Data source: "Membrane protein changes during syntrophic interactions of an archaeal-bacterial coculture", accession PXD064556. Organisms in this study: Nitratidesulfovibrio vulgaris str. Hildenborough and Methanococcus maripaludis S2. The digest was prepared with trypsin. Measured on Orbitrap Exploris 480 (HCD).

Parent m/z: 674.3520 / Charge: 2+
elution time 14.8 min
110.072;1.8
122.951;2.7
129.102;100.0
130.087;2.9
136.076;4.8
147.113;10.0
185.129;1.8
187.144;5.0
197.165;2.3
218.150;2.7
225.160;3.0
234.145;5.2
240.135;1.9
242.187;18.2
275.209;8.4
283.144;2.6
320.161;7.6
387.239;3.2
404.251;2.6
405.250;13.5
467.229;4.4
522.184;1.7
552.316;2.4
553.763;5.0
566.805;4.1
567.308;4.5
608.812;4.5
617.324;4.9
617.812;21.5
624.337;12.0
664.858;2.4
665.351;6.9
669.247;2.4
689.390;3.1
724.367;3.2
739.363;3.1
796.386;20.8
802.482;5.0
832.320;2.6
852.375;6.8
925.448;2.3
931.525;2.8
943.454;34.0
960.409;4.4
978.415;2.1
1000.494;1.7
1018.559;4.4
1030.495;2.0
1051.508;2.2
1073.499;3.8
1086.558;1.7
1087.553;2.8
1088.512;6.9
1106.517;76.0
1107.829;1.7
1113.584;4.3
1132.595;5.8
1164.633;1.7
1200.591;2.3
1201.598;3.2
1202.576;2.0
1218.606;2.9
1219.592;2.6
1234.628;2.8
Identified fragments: 129.102 [y(1)-H2O], 130.087 [y(1)-NH3], 136.076 [Imm-Y], 147.113 [y(1)], 225.160 [b(2)-NH3], 242.187 [b(2)], 275.209 [y(2)], 387.239 [b(3)-H2O], 404.251 [y(3)], 405.250 [b(3)], 552.316 [b(4)], 553.763 [y(9)++], 608.812 [y(10)-H2O++], 617.812 [y(10)++], 624.337 [y(5)], 665.351 [prec-H2O++], 724.367 [b(6)], 739.363 [y(6)], 796.386 [y(7)], 925.448 [y(8)-H2O], 943.454 [y(8)], 1073.499 [b(9)], 1088.512 [y(9)-H2O], 1106.517 [y(9)], 1201.598 [b(10)]
Matches:
  LKYFGDGYEKK: firm
PTMs: none; Formula: C64H94N14O18; Calculated monoisotopic mass: 1346.6871 Da; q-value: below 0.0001; From protein: Formylmethanofuran--tetrahydromethanopterin formyltransferase (ftr, Q6LWU5); Location: 122-132; Stretches of unproven order: G7-Y8